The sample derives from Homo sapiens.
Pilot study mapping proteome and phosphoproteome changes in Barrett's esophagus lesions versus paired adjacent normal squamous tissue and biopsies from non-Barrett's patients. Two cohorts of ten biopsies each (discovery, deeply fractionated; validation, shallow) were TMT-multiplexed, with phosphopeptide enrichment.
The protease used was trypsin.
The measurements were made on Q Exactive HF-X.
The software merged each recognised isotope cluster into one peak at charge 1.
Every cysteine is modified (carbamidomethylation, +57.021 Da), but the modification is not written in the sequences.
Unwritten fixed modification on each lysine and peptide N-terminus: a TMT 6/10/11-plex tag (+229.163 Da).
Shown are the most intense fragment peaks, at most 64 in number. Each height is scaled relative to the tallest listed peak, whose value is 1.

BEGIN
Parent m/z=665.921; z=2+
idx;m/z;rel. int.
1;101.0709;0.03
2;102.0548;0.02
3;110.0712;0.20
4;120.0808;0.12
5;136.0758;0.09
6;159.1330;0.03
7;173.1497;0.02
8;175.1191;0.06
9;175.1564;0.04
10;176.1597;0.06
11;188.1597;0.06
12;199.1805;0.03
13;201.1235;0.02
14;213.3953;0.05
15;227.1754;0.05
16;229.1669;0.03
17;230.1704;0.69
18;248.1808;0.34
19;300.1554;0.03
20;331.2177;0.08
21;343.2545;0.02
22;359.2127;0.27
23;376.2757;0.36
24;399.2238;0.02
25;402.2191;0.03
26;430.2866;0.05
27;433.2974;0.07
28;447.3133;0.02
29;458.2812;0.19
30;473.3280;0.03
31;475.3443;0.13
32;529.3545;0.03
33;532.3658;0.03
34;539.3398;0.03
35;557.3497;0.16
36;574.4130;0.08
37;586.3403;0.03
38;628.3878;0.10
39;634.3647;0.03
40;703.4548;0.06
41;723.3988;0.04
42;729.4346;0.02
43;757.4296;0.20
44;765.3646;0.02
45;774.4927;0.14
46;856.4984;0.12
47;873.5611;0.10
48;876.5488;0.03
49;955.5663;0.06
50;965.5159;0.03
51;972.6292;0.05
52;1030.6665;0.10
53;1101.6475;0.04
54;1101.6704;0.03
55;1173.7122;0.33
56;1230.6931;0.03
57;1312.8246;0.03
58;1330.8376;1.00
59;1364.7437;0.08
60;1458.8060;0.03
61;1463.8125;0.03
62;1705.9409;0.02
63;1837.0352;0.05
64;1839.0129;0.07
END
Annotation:
376.2757 y1 +K
475.3443 y2 +V
574.4130 y3 +V
703.4548 y4 +E
774.4927 y5 +A
873.5611 y6 +V
972.6292 y7 +V
359.2127 b1 +E
458.2812 b2 +V
557.3497 b3 +V
628.3878 b4 +A
757.4296 b5 +E
856.4984 b6 +V
955.5663 b7 +V
539.3398 b3-H2O
331.2177 a1
430.2866 a2
529.3545 a3
729.4346 a5
1330.8376 parent
300.1554 internal VAE
399.2238 internal VVAE
102.0548 Imm-E
230.1704 intact tag
Peptide matches:
* EVVAEVVK, 0.99
Mods: only the fixed ones
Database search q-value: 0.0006
Organism: Homo sapiens
Precursor neutral mass: 1329.827 Da